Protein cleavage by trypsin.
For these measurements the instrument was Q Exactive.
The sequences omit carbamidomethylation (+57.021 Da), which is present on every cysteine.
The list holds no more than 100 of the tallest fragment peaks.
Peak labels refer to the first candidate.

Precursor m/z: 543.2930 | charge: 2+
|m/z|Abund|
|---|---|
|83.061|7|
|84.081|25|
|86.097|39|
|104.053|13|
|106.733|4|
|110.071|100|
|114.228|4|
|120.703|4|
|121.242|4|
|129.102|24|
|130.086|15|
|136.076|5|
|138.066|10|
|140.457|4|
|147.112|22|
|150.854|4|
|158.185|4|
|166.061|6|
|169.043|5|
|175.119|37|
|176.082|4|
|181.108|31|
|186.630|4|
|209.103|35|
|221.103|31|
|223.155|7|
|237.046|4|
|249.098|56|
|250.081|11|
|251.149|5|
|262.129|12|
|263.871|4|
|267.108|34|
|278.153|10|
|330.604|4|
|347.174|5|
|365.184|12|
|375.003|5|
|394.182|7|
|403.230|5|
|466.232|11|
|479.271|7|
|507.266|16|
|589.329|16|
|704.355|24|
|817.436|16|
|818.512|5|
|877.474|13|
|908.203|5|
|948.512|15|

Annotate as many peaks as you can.
y1+ 147.112 | y2+ 278.153 | y3+ 365.184 | y4+ 466.232 | y8+ 877.474 | y9+ 948.512 | b2+ 209.103 | b4+ 394.182 | b5+ 507.266 | y1-H2O+ 129.102 | y1-NH3+ 130.086 | y3-H2O+ 347.174 | b3-H2O+ 262.129 | a2+ 181.108 | a5+ 479.271 | Imm-K-NH3 84.081 | Imm-L/I 86.097 | Imm-M 104.053 | Imm-H 110.071

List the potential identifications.
HAANLLTSMK
ID confidence: very strong
Probably co-isolated: EHIDSVLDR (2+), giving y1+ 175.119 | b2+ 267.108 | y3+ 403.230 | y5+ 589.329 | y6+ 704.355 | y7+ 817.436